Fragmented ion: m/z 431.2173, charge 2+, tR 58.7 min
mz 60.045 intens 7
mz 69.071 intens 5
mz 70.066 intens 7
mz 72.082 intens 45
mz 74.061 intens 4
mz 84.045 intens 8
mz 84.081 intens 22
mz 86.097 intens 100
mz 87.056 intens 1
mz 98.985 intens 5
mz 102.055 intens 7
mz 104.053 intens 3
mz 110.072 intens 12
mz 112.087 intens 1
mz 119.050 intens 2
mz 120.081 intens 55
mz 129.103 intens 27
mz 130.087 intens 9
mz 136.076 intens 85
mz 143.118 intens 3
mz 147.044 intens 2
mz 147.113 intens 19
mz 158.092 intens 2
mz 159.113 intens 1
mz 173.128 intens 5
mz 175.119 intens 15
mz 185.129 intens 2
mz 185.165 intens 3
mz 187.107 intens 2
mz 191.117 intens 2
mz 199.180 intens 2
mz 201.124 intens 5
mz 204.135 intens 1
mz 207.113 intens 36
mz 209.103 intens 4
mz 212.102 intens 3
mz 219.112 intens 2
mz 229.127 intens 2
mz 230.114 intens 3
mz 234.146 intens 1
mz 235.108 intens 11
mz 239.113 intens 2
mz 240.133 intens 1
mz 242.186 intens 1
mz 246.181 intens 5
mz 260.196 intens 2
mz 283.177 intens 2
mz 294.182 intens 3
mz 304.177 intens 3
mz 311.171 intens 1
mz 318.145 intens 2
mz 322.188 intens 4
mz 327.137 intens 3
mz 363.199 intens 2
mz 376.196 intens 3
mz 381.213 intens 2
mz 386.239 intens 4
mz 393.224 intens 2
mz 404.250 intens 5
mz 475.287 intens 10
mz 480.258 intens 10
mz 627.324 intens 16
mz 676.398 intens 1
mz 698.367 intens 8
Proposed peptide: YAFSFAR [good]
Formula: C42H56N10O10
Theoretical neutral mass: 860.4181 Da
Share of listed intensity explained: 41%
Cleavages seen: 5 of 6
From protein: Brevican core protein (BCAN, P41725)
Species: Felis catus
Neutral mass: 860.420 Da
Order not shown by the fragments: F5-A6
Interpreted peaks: immonium S at 60.045, immonium R-NH3 at 112.087, immonium F at 120.081, immonium Y at 136.076, y1-NH3 at 158.092, y1 at 175.119, a2 at 207.113, y2-NH3 at 229.127, b2 at 235.108, y3-NH3 at 376.196, y3 at 393.224, y4 at 480.258, y5 at 627.324, y6 at 698.367

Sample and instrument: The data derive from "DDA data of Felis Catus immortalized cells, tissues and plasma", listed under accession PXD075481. The sample originates from Felis catus. Experimental condition: material: brain tissue; health: healthy. Protease for the digest: trypsin. Which instrument and fragmentation? Q Exactive HF and HCD.